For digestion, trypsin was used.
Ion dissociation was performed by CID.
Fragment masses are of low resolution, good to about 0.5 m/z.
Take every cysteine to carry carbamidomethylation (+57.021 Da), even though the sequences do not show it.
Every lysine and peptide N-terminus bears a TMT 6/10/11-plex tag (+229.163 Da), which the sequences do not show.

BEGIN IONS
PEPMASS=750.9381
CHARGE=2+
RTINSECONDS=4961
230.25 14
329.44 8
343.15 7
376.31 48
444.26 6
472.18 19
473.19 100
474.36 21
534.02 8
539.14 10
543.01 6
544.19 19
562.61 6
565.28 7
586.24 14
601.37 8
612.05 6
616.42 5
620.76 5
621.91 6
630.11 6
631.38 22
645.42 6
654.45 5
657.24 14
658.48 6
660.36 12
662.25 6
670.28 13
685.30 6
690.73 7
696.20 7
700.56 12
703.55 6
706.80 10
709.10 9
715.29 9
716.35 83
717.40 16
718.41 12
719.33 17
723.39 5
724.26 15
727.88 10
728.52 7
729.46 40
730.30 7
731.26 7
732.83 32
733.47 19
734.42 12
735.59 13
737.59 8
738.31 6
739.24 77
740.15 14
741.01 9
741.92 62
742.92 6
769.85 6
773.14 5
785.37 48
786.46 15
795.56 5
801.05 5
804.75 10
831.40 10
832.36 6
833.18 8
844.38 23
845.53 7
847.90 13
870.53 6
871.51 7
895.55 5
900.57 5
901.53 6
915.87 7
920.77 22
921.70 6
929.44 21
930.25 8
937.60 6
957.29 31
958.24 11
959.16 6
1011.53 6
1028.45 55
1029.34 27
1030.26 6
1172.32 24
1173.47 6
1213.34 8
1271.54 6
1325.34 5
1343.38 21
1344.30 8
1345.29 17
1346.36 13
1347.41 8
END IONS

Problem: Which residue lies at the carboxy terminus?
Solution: Lysine [K].

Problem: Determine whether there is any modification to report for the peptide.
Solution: No, none to report.

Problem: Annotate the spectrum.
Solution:
b(1): 343.15
y(1): 376.31
a(2): 444.26
b(2): 472.18
y(2): 473.19
y(2)+i: 474.36
y(3): 544.19
b(3): 601.37
y(4): 657.24
b(4): 716.35
b(4)+i: 717.40
y(5): 728.52
p-H2O²⁺: 741.92
b(5): 773.14
y(6): 785.37
y(6)+i: 786.46
b(6): 844.38
b(6)+i: 845.53
y(7): 900.57
a(7): 929.44
b(7): 957.29
b(7)+i: 958.24
y(8)-H2O: 1011.53
b(8): 1028.45

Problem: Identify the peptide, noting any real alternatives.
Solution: LEEDGALAPK
Estimated confidence: 0.99

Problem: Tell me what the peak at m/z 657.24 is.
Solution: The ion y(4) gives the peak at m/z 657.24; it corresponds to the last 4 residues (LAPK), charge 1+.

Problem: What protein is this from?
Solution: Leucine-zipper-like transcriptional regulator 1 (Lztr1, Q9CQ33, Mus musculus), residues 482 to 491.

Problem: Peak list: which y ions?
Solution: y1, y2, y3, y4, y5, y6 and y7.

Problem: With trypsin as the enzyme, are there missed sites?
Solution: The peptide contains none.